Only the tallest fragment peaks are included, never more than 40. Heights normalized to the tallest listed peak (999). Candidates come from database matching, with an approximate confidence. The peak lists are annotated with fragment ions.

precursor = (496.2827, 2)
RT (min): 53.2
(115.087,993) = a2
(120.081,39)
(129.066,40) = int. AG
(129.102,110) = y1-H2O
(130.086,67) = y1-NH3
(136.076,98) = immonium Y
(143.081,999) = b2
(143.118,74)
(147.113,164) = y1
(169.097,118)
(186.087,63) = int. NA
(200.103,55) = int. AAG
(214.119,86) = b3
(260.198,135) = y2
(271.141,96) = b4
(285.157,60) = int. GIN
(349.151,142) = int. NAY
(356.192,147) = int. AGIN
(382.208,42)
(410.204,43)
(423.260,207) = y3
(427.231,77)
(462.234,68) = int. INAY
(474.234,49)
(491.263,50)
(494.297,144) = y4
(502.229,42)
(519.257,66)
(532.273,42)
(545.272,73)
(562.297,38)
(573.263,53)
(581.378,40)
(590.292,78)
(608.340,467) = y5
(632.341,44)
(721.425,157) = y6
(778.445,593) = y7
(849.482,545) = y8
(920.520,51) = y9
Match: AAAGINAYLK
Est. probability: 0.99
Modified residues: none
Calculated monoisotopic mass: 990.5498 Da
Error: +1.0 ppm
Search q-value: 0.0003

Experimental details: Proteolysis was carried out with trypsin. Recorded with HCD fragmentation (instrument: Orbitrap Exploris 480).